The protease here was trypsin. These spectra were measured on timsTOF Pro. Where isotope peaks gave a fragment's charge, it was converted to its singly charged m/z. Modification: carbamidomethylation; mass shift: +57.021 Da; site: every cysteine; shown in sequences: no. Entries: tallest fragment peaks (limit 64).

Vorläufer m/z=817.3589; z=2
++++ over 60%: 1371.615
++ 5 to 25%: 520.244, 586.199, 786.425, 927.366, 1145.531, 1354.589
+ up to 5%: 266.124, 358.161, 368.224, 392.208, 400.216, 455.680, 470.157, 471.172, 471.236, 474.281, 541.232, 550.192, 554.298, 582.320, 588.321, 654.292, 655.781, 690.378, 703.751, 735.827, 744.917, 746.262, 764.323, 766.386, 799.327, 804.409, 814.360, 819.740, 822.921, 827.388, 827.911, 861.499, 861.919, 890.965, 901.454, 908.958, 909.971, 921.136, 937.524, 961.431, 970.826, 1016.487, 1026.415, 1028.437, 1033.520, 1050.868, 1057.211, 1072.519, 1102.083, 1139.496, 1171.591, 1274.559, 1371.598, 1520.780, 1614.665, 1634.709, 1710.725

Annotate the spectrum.
474.281 -> y3 +WLR, 588.321 -> y4 +N, 786.425 -> y6 +PT, 901.454 -> y7 +D, 1016.487 -> y8 +D, 1145.531 -> y9 +E, 1274.559 -> y10 +E, 1371.615 -> y11 +P, 1354.589 -> y11-NH3, 471.172 -> int. PEED, 586.199 -> int. PEEDD

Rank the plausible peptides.
DFPEEDDPTNWLR - 0.99

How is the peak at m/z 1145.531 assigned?
Assignment for m/z 1145.531: y9, i.e. the last 9 residues (EDDPTNWLR), charge 1+.

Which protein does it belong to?
Neutrophil cytosol factor 4 (NCF4, Q15080), residues 229 to 241.